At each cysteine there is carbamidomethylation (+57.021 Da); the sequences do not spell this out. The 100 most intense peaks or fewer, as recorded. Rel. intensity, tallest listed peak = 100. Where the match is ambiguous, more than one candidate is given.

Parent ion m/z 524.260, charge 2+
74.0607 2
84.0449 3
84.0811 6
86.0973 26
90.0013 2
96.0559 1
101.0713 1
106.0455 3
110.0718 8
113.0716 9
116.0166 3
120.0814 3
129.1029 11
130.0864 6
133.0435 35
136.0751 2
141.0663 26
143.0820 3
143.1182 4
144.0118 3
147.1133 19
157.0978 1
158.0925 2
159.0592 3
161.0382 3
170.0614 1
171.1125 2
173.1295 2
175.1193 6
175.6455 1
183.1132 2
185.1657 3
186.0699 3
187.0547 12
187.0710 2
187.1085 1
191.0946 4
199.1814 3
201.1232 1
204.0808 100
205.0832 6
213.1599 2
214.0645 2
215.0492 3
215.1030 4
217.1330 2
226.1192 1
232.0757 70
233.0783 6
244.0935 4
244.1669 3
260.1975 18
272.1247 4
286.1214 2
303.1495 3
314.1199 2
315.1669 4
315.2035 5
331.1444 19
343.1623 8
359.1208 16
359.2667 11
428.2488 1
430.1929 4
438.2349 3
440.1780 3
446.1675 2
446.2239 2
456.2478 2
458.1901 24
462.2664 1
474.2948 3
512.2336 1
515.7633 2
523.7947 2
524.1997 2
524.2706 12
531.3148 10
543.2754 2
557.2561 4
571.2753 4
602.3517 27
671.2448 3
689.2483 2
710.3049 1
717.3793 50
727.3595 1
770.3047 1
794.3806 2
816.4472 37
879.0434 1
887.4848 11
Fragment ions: 147.1133 [y1 +K], 260.1975 [y2 +I], 359.2667 [y3 +V], 474.2948 [y4 +D], 531.3148 [y5 +G], 602.3517 [y6 +A], 717.3793 [y7 +D], 816.4472 [y8 +V], 887.4848 [y9 +A], 232.0757 [b2 +CA], 331.1444 [b3 +V], 446.1675 [b4 +D], 129.1029 [y1-H2O], 130.0864 [y1-NH3], 214.0645 [b2-H2O], 671.2448 [b7-H2O], 133.0435 [a1], 204.0808 [a2], 303.1495 [a3], 143.1182 [internal AV-CO], 171.1125 [internal AV], 185.1657 [internal VI-CO], 187.0710 [internal DA], 187.1085 [internal VD-CO], 213.1599 [internal VI], 215.1030 [internal VD], 244.0935 [internal DAG], 272.1247 [internal GDV], 343.1623 [internal VDAG], 359.1208 [internal DAGD], 84.0811 [imm(K-NH3)], 86.0973 [imm(L/I)], 205.0832 [a2 13C], 233.0783 [b2 13C]
Proposed sequence: CAVDAGDVIK [99%]
Molecular formula: C43H74N12O16S | Calculated mass: 1046.5066 Da | Cleavages seen: 9 of 9 | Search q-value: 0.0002 | Organism: Streptomyces rimosus | Order not fixed by the main ion series: none

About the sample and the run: The sample was taken from Streptomyces rimosus subsp. rimosus. The sample: material: cells. The proteins underwent trypsin digestion. Analysis was carried out on Q Exactive HF. Fragments with a clear isotope pattern were recalculated as singly charged ions.